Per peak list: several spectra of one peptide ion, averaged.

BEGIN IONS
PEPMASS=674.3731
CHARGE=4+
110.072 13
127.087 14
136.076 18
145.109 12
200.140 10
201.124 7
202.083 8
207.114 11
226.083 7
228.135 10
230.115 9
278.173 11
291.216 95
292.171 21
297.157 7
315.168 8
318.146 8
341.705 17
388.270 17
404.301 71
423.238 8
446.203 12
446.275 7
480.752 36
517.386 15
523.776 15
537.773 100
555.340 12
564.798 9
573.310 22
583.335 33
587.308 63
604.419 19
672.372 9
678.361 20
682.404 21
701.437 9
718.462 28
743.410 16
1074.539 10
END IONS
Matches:
#1 [iTRAQ4plex]-ISTHVYDNVISFTQNINSIIK[iTRAQ4plex] | 99%
Mods: an iTRAQ 4-plex tag on the N-terminus and an iTRAQ 4-plex tag on K21; Elemental formula: C116[13C]6H196N30[15N]2O36; Monoisotopic mass: 2693.4632 Da; Order not shown by the fragments: I1-T3, I10-I16
What each peak is: y1+ at 291.216; y2+ at 404.301; y3+ at 517.386; y4+ at 604.419; y5+ at 718.462; b3+ at 446.275; b4+ at 583.335; b4++ at 292.171; b5+ at 682.404; b5++ at 341.705; b6++ at 423.238; b7++ at 480.752; b8+ at 1074.539; b8++ at 537.773; b9++ at 587.308; y5-NH3+ at 701.437; b11-H2O++ at 678.361; a4+ at 555.340; int NI-CO at 200.140; int IS at 201.124; int NS at 202.083; int NI at 228.135; int TQ at 230.115; int INS-H2O at 297.157; int INS at 315.168; immonium H at 110.072; immonium Y at 136.076; tag ion at 145.109

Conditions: Organism of origin: Plasmodium falciparum. Tandem mass spectra were obtained by HCD.